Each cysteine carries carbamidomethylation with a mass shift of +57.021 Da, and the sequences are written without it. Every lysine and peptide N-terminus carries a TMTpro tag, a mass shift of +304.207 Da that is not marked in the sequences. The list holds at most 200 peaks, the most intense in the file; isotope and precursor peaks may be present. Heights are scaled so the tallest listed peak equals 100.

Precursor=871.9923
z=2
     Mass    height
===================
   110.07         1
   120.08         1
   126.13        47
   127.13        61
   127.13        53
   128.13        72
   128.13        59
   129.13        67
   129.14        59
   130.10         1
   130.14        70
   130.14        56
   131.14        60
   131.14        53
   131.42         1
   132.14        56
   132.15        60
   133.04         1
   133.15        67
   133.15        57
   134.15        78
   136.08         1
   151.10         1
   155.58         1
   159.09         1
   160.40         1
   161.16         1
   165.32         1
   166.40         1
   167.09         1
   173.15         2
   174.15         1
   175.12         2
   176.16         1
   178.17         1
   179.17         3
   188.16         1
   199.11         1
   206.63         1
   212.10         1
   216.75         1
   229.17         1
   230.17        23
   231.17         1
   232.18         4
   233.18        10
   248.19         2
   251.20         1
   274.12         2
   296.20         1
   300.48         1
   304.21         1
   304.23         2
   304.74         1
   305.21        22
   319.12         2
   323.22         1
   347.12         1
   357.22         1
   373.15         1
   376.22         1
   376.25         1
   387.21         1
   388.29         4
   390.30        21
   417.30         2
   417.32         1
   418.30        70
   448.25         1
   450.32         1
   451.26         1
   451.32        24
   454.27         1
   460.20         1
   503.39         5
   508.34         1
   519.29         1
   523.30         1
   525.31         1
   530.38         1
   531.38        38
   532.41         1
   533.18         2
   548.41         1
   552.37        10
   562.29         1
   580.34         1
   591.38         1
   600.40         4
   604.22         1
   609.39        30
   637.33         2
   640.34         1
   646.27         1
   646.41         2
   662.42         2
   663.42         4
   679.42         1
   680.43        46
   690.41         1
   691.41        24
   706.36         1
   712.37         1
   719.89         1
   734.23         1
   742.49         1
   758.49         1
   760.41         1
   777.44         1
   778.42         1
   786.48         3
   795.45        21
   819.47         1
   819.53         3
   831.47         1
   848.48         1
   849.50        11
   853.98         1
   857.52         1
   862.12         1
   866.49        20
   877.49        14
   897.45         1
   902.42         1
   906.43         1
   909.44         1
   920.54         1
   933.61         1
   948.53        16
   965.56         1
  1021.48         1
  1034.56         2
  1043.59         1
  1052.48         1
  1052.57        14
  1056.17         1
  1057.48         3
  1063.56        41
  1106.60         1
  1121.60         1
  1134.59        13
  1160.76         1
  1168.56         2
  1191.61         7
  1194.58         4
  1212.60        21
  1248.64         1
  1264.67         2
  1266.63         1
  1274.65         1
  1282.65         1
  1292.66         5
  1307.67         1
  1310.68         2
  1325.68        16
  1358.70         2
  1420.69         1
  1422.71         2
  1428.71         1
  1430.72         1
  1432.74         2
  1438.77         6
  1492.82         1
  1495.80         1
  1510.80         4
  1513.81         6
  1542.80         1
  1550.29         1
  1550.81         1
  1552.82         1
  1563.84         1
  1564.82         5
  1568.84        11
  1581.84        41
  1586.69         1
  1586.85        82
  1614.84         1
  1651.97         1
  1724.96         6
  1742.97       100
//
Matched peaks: 451.32 is y1; 552.37 is y2; 609.39 is y3; 680.43 is y4; 795.45 is y5; 866.49 is y6; 1052.57 is y7; 1212.60 is y8; 1325.68 is y9; 418.30 is b1; 531.38 is b2; 691.41 is b3; 877.49 is b4; 948.53 is b5; 1063.56 is b6; 1134.59 is b7; 1191.61 is b8; 1292.66 is b9; 591.38 is y3-H2O; 662.42 is y4-H2O; 777.44 is y5-H2O; 778.42 is y5-NH3; 848.48 is y6-H2O; 1034.56 is y7-H2O; 1194.58 is y8-H2O; 1307.67 is y9-H2O; 1274.65 is b9-H2O; 390.30 is a1; 503.39 is a2; 663.42 is a3; 849.50 is a4; 920.54 is a5; 1106.60 is a7; 1264.67 is a9; 1742.97 is p; 274.12 is int IC; 319.12 is int CW-CO; 347.12 is int CW; 373.15 is int WAD; 460.20 is int ICW; 533.18 is int CWAD; 133.04 is imm C(cam); 159.09 is imm W; 305.21 is tag ion; 126.13 is reporter; 127.13 is reporter; 127.13 is reporter; 128.13 is reporter; 128.13 is reporter; 129.13 is reporter; 129.14 is reporter; 130.14 is reporter; 130.14 is reporter; 131.14 is reporter; 131.14 is reporter; 132.14 is reporter; 132.15 is reporter; 133.15 is reporter; 133.15 is reporter; 134.15 is reporter
Call: LICWADAGTK (confident)
Explained intensity: 84%
Bonds covered: 9 of 9
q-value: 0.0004
Measured neutral mass: 1741.970 Da
Order not shown by the fragments: none

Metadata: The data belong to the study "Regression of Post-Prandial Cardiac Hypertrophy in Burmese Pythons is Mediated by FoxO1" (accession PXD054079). Taxon: Python bivittatus. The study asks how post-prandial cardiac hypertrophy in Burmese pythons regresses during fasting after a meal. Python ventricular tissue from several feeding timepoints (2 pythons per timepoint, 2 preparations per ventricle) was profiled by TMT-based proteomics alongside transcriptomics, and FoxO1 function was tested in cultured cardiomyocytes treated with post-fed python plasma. Digestion: trypsin. Acquisition was done on Q Exactive HF-X. Note that fragments of known charge are reported as if singly charged.